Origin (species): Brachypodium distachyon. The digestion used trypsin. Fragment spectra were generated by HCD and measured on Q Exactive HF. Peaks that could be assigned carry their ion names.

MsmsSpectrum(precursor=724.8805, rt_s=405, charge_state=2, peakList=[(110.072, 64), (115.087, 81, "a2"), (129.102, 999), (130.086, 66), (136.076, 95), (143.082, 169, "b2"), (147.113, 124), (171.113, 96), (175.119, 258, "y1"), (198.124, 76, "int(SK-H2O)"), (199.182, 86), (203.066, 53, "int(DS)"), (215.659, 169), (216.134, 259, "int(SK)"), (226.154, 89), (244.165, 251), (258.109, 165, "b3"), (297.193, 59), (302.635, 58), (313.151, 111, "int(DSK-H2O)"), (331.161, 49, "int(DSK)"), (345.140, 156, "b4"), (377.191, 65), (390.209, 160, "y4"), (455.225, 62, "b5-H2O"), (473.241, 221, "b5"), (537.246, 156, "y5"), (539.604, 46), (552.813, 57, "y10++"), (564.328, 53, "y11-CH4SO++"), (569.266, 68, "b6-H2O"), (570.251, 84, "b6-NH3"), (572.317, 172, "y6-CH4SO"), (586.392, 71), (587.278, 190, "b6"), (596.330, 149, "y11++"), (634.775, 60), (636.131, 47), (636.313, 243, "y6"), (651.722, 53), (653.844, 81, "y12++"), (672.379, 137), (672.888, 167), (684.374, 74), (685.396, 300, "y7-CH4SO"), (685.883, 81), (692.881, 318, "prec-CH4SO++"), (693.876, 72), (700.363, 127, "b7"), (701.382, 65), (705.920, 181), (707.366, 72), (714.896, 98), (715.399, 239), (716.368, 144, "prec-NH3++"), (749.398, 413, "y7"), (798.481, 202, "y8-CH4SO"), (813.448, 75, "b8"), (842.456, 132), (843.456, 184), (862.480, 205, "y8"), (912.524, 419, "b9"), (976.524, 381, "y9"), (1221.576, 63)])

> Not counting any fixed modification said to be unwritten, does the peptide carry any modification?
Yes, list oxidation on M10.

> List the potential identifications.
AADSKNILVM(ox)GGTR (0.99)

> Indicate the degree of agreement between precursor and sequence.
The expected m/z is 724.8799, making the error +0.8 ppm.